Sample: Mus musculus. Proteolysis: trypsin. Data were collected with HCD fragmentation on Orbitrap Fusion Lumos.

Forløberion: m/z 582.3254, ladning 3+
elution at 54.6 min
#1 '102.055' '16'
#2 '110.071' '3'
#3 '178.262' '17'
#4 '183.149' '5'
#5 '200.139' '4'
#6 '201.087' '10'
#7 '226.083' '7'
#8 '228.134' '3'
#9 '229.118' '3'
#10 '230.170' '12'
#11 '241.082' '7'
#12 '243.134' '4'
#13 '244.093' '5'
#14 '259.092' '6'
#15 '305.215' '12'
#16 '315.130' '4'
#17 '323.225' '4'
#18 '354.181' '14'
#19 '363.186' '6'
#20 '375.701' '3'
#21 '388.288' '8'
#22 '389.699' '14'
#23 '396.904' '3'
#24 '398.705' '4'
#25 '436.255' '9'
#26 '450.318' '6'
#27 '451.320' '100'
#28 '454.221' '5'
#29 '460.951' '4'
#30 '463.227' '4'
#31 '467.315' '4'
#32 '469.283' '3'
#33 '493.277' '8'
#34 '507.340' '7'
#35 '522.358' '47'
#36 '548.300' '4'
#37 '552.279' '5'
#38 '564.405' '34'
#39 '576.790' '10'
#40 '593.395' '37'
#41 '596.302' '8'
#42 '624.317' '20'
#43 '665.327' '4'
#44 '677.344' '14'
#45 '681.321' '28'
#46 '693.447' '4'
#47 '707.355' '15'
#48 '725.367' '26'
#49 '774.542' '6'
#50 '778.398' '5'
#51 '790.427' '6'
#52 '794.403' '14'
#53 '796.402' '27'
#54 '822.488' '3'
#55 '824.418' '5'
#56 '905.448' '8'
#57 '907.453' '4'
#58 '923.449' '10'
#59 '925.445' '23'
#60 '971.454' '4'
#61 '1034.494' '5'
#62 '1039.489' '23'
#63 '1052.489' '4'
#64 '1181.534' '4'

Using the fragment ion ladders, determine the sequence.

The precursor sits at m/z 582.3254 with charge 3+, so the neutral mass is 1743.954 Da.

Reading the y ions from the C-terminus, with water plus a proton (19.018) as the start:
y1 451.320: +432.302 = K(+304.21)
y2 522.358: +71.038 = A
y3 593.395: +71.037 = A
Beyond the last y ion, up to the whole peptide (MH+): 1151.57 = an unassigned stretch

b series, read from the N-terminus, starting from a proton (1.007):
b1 436.255: +435.248 = M with the terminal +304.21
b2 493.277: +57.022 = G
b3 624.317: +131.040 = M
b4 725.367: +101.050 = T
b5 796.402: +71.035 = A
b6 925.445: +129.043 = E
b7 1039.489: +114.044 = N

b 1039.489 plus y 593.395 differs from the neutral mass plus two protons by 113.08 = L/I

For the matched peptide, [+304.2071]-MGMTAENLAAK[+304.2071], the calculated mass is 1743.951 Da. The mass differences alone cannot distinguish L from I.

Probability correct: 99%
Fragment ions: y(1) +K[+304.2071] at 451.320; y(2) +A at 522.358; y(3) +A at 593.395; b(1) +[+304.2071]-M at 436.255; b(2) +G at 493.277; b(3) +M at 624.317; b(4) +T at 725.367; b(5) +A at 796.402; b(6) +E at 925.445; b(7) +N at 1039.489; b(4)-H2O at 707.355; b(5)-H2O at 778.398; internal-NL-CO at 200.139; internal-AE at 201.087; internal-EN-H2O at 226.083; internal-NL at 228.134; internal-EN at 244.093; internal-AEN at 315.130; Imm-E at 102.055; intact tag at 305.215